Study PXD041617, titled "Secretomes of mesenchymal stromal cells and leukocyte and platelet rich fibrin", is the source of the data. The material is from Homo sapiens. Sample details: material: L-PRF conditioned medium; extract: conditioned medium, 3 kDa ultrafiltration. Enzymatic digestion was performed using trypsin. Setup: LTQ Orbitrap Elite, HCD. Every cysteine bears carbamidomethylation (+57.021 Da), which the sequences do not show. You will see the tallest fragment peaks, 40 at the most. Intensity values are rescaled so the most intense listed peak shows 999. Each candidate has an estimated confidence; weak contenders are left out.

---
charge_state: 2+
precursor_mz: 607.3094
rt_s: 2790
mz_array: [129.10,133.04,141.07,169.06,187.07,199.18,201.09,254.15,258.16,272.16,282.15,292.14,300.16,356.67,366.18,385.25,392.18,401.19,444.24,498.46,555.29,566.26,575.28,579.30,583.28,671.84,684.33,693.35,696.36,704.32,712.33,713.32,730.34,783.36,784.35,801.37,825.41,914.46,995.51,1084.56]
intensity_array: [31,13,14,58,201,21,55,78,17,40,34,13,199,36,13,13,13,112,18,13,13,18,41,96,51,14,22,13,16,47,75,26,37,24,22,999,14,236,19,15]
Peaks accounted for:
801.37 y7
914.46 y8
187.07 b2
300.16 b3
401.19 y7(2+)
712.33 PERAEE internal
169.06 b2-H2O
201.09 y2-H2O
583.28 PERAE internal
704.32 y6
575.28 y5
272.16 a3
282.15 b3-H2O
783.36 y7-H2O
784.35 y7-NH3
995.51 b9
1084.56 y10
392.18 y7-H2O(2+)
Proposed peptides:
- EGILPERAEEA | 99%
Formula: C51H84N14O20
Precursor error: +4.6 ppm
Intensity explained: 80%
Bond coverage: 7 of 10
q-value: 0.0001
Taxon: Homo sapiens
Specificity: one end was not made by the enzyme